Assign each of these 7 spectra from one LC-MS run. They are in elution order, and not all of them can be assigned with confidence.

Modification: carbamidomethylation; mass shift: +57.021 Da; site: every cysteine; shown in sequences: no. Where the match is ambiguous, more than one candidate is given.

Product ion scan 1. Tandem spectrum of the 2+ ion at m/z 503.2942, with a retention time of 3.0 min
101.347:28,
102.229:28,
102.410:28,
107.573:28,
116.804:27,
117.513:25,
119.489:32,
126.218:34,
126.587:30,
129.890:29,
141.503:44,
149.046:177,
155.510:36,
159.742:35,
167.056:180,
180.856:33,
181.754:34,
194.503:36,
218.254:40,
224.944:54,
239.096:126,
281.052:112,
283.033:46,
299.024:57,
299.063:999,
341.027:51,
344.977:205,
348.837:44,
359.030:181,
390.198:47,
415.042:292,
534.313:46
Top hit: no peptide assigned

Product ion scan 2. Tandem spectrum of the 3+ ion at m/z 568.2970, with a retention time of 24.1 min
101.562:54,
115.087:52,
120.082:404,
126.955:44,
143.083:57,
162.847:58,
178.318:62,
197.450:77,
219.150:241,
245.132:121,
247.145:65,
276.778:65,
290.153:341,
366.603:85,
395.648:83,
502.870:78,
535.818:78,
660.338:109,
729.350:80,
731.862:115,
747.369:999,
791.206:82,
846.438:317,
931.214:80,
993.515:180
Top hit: unidentified

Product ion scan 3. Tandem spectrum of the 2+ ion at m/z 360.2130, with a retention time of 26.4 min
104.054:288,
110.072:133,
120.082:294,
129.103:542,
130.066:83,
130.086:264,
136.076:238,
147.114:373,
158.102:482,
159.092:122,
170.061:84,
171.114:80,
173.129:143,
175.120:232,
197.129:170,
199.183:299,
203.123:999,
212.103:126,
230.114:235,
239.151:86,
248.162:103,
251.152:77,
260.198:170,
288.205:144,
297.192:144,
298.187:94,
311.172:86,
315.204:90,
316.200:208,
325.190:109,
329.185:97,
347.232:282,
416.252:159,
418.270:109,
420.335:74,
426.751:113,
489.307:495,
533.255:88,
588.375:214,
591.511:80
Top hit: MVAASIK
Probability correct: 0.95
Precursor mass error: +9.3 ppm
Explained intensity: 51%
Bond coverage: 6 of 6
Protein: Bleomycin hydrolase (BLMH, Q13867)
Residues the ladder does not order: none
Assignments:
| m/z | ion |
|---|---|
| 104.054 | Imm-M |
| 129.103 | y(1)-H2O |
| 130.086 | y(1)-NH3 |
| 147.114 | y(1) |
| 203.123 | a(2) |
| 212.103 | internal-AAS-H2O |
| 230.114 | internal-AAS |
| 260.198 | y(2) |
| 329.185 | internal-VAAS |
| 347.232 | y(3) |
| 418.270 | y(4) |
| 489.307 | y(5) |
| 588.375 | y(6) |

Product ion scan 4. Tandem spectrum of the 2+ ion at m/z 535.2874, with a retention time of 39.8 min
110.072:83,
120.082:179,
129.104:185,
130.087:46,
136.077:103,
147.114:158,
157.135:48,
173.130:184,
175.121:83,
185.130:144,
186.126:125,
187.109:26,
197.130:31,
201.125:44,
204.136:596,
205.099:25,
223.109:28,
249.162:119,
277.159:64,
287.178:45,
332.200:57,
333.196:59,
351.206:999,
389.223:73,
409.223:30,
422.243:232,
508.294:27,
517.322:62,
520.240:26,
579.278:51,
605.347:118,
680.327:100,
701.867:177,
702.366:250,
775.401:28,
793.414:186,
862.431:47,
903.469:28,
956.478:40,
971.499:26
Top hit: LYLTSSTER
Probability correct: 0.90
Precursor mass error: +14.1 ppm
Explained intensity: 16%
Bond coverage: 5 of 8
Protein: Disintegrin and metalloproteinase domain-containing protein 17 (ADAM17, P78536)
Residues the ladder does not order: S5-E8
Assignments:
| m/z | ion |
|---|---|
| 136.077 | Imm-Y |
| 175.121 | y(1) |
| 249.162 | a(2) |
| 277.159 | b(2) |
| 579.278 | y(5) |
| 680.327 | y(6) |
| 775.401 | y(7)-H2O |
| 793.414 | y(7) |
| 956.478 | y(8) |

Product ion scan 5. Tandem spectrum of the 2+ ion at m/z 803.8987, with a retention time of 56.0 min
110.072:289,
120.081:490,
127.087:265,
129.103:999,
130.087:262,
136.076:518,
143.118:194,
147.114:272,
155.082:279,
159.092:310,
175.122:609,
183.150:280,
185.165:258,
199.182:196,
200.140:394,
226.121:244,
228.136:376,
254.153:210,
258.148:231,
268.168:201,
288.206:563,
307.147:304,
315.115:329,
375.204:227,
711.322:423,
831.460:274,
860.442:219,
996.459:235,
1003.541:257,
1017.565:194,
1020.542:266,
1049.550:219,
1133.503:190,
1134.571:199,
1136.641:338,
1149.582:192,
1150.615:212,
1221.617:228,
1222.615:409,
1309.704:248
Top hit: unknown

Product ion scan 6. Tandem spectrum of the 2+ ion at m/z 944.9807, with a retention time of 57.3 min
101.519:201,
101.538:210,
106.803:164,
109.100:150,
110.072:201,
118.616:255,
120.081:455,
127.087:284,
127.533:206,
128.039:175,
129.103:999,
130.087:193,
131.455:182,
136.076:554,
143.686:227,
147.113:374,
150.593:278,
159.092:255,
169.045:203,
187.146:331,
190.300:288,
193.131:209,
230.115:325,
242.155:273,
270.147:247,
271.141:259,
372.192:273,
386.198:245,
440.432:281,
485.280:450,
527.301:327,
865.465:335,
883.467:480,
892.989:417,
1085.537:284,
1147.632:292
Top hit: unknown

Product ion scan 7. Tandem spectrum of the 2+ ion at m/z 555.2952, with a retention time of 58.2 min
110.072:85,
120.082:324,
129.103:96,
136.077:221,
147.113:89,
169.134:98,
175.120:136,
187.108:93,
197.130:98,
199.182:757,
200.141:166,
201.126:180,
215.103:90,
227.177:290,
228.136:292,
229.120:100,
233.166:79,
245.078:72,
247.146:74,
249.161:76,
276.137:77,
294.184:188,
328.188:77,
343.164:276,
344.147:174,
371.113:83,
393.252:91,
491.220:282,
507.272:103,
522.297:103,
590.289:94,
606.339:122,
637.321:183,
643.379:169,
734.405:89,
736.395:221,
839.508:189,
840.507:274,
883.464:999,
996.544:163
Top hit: DLFQVAFNR
Probability correct: 0.90
Precursor mass error: +8.4 ppm
Explained intensity: 14%
Bond coverage: 5 of 8
Protein: Cytoplasmic dynein 1 heavy chain 1 (DYNC1H1, Q14204)
Residues the ladder does not order: D1-L2, A6-N8
Assignments:
| m/z | ion |
|---|---|
| 120.082 | Imm-F |
| 175.120 | y(1) |
| 201.126 | a(2) |
| 229.120 | b(2) |
| 507.272 | y(4) |
| 606.339 | y(5) |
| 734.405 | y(6) |

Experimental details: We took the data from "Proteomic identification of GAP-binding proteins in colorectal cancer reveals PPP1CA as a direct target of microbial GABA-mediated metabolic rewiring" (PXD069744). Sample: Homo sapiens. Sample details: strain: RKO; material: cell lysate; health: colorectal cancer; treatment: glyceraldehyde 3-phosphate. Protease used: trypsin. The instrument in this experiment was Orbitrap Fusion Lumos; ions were fragmented by HCD.